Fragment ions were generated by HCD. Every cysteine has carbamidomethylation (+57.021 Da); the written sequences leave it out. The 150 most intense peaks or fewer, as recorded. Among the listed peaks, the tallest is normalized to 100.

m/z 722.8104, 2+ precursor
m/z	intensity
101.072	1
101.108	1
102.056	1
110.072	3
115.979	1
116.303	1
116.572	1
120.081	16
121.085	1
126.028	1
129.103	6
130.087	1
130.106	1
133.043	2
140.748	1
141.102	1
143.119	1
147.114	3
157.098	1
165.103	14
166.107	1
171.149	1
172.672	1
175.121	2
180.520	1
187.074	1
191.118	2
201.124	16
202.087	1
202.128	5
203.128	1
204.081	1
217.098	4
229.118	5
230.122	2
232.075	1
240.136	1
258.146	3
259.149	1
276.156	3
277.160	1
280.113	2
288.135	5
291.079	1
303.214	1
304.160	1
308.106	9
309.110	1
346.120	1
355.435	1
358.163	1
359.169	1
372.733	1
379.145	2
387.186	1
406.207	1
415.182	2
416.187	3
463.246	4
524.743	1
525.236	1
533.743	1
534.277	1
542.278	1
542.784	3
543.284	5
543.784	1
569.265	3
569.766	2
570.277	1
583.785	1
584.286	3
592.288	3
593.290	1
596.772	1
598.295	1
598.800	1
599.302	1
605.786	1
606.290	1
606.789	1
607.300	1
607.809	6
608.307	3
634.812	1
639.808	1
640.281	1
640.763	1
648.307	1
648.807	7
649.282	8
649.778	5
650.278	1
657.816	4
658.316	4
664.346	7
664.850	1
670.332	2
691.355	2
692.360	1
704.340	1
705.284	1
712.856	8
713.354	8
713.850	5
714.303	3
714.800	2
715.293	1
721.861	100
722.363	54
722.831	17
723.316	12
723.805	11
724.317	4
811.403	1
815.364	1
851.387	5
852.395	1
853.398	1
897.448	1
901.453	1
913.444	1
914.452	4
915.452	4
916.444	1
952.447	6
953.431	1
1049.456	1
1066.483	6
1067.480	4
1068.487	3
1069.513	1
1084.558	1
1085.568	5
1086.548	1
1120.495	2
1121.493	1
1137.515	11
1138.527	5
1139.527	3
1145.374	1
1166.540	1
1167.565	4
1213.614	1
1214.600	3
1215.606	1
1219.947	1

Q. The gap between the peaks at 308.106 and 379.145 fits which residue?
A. The gap equals 71.039 and corresponds to alanine (A), which has a residue mass of 71.037.

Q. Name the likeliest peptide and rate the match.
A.
  FCANTCVECRK, probability 99%

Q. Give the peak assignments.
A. 101.108: immonium K, 102.056: immonium E, 120.081: immonium F, 121.085: immonium F 13C, 129.103: y1-H2O, 130.087: y1-NH3, 130.106: y1-H2O 13C, 133.043: immonium C(cam), 147.114: y1, 280.113: a2, 303.214: y2, 308.106: b2, 309.110: b2 13C, 346.120: internal-CAN, 379.145: b3, 463.246: y3, 524.743: y8-H2O++, 525.236: y8-NH3++, 533.743: y8++, 569.265: y9++, 569.766: y9++ 13C, 592.288: y4, 593.290: y4 13C, 640.281: y10-H2O++, 640.763: b10-H2O++, 649.282: y10++, 649.778: y10++ 13C, 650.278: y10++ 13C2, 691.355: y5, 692.360: y5 13C, 714.303: parent-NH3++, 714.800: parent-NH3++ 13C, 851.387: y6, 852.395: y6 13C, 853.398: y6 13C2, 952.447: y7, 1049.456: y8-NH3, 1066.483: y8, 1067.480: y8 13C, 1068.487: y8 13C2, 1120.495: y9-NH3, 1121.493: y9-NH3 13C, 1137.515: y9, 1138.527: y9 13C, 1139.527: y9 13C2

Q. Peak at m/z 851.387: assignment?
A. The peak at m/z 851.387 comes from y6, that is, the last 6 residues (CVECRK), charge 1+.

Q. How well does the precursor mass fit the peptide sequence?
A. The computed m/z is 722.8101; the error is therefore +0.4 ppm.